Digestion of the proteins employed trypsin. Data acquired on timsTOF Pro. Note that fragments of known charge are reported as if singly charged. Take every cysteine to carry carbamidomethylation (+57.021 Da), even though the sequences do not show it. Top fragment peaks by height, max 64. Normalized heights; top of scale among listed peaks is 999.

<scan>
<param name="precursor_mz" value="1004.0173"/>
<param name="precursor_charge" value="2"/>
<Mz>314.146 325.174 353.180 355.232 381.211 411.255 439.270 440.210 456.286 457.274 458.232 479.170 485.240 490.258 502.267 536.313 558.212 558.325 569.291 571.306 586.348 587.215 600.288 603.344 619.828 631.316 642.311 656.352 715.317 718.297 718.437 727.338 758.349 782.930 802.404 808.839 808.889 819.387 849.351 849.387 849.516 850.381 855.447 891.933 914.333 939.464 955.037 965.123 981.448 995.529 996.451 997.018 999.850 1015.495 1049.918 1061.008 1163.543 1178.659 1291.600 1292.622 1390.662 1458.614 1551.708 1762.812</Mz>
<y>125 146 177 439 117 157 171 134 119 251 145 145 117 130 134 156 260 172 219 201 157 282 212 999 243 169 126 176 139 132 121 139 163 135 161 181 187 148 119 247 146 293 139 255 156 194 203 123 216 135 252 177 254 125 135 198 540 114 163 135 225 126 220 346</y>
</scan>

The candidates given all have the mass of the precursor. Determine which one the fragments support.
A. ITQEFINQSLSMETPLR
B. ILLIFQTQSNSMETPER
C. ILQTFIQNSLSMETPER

C = ILQTFIQNSLSMETPER. For the b and y ions, the match counts are 0 for A, 3 for B and 8 for C.

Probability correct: 99%
Assignments:
603.344,b5
1163.543,y10
355.232,b3
849.387,y7
631.316,y5
1291.600,y11
502.267,y4
456.286,b4
485.240,y4-NH3